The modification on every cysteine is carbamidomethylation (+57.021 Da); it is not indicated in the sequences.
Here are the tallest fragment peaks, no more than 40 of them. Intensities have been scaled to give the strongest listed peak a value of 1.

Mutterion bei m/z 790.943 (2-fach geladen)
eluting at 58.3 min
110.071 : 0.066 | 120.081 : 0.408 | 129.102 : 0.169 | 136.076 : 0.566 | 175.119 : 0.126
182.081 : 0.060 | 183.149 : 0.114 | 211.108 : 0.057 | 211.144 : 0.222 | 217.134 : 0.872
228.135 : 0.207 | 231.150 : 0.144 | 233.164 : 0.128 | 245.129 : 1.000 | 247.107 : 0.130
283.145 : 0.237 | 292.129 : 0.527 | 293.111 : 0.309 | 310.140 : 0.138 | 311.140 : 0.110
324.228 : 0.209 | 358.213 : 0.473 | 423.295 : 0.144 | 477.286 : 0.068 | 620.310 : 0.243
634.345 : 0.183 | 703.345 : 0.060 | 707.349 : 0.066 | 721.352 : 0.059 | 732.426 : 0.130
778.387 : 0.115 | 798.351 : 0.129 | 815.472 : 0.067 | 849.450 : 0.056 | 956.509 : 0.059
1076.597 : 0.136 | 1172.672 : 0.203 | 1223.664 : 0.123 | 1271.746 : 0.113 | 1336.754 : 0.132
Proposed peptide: PFLFDTKPLIVQY
Match confidence: high
Molecular formula: C79H117N15O19
Theoretical neutral mass: 1579.8650 Da
Matched intensity: 78%
Taxon: Homo sapiens
Measured neutral mass: 1579.871 Da
Ions assigned: 245.129 = b2, 217.134 = a2, 136.076 = imm Y, 292.129 = y2-H2O, 358.213 = b3, 120.081 = imm F, 293.111 = y2-NH3, 620.310 = b5, 211.144 = internal PL, 324.228 = internal PLI, 228.135 = internal VQ, 1172.672 = b10, 423.295 = internal PLIV, 310.140 = y2, 1076.597 = y9, 1336.754 = y11, 732.426 = y6, 1223.664 = y10, 183.149 = internal PL-CO, 1271.746 = b11, 182.081 = y1, 703.345 = b6-H2O, 721.352 = b6, 849.450 = b7

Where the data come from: Organism: Homo sapiens. Ions fragmented via HCD.